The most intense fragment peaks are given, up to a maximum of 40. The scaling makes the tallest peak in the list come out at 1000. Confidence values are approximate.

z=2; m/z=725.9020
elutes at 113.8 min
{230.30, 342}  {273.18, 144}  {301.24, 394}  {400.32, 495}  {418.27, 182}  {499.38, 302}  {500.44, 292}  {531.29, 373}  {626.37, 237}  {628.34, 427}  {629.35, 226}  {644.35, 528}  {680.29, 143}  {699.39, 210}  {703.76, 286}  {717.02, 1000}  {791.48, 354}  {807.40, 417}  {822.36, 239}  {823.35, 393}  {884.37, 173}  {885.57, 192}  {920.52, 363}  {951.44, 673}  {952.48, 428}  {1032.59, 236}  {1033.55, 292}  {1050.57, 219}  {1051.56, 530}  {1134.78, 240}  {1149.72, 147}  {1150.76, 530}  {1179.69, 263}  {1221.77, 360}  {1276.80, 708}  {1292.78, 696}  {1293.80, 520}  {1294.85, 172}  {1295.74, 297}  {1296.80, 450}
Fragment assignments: y6+ 807.40, y7+ 920.52, y8+ 1033.55, y9+ 1134.78, b2+ 418.27, b3+ 531.29, b4+ 644.35, b5+ 791.48, b6+ 951.44, b9+ 1276.80, y2-NH3+ 273.18, b2-H2O+ 400.32, b4-H2O+ 626.37, prec-H2O++ 717.02, b6+ isotope 952.48
Best match: [TMT6plex]-STLIFC[Carbamidomethyl]PLDR (high, 99%)
Modifications: a TMT 6/10/11-plex tag on the N-terminus and carbamidomethylation on C6; Mass error: +2.9 ppm; Protein: Uncharacterized protein (PAPYR_4673, A0ABQ8UJH8); Residues: 470-479; Organism: Paratrimastix pyriformis; Observed mass: 1449.789 Da; Residues the ladder does not order: P7-D9

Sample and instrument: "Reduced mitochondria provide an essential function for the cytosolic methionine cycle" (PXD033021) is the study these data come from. This one is from Paratrimastix pyriformis. Recorded for this sample: material: cells; tmt channels: differential centrifugation subcellular fractions (LOPIT). The protease used was trypsin. Peptides were fragmented with CID and the spectra were recorded on Orbitrap Fusion. Expect fragment mass errors of up to 0.5 m/z.